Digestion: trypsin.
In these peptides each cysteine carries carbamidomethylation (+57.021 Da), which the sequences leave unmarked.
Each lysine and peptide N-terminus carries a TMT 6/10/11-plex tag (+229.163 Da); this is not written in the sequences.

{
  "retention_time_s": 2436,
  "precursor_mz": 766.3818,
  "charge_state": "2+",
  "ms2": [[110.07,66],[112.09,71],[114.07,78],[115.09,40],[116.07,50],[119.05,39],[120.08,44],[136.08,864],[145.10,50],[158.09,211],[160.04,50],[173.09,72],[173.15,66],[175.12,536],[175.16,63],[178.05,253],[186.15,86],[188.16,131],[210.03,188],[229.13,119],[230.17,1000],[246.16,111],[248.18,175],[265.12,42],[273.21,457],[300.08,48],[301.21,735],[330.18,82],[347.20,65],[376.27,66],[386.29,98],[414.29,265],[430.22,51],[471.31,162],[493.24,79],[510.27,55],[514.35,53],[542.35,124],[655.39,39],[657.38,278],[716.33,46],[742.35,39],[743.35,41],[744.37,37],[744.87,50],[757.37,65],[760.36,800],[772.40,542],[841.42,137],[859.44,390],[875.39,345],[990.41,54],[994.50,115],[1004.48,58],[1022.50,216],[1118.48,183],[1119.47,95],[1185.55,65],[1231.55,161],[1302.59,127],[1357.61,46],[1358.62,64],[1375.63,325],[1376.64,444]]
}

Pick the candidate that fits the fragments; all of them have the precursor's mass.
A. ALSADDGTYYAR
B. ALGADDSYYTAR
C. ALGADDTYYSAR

B, i.e. ALGADDSYYTAR.

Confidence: 0.99
Matched peaks:
- y1, 175.12
- y2, 246.16
- y3, 347.20
- y4, 510.27
- y6, 760.36
- y7, 875.39
- y8, 990.41
- y10, 1118.48
- y11, 1231.55
- b1, 301.21
- b2, 414.29
- b3, 471.31
- b4, 542.35
- b5, 657.38
- b6, 772.40
- b7, 859.44
- b8, 1022.50
- b9, 1185.55
- y1-NH3, 158.09
- y2-NH3, 229.13
- y3-NH3, 330.18
- y4-NH3, 493.24
- y6-H2O, 742.35
- b7-H2O, 841.42
- b8-H2O, 1004.48
- a1, 273.21
- a2, 386.29
- a4, 514.35
- a8, 994.50
- precursor-H2O^2, 757.37
- internal TA-CO, 145.10
- internal TA, 173.09
- internal YT, 265.12
- imm R-NH3, 112.09
- imm Y, 136.08
- cleaved tag, 230.17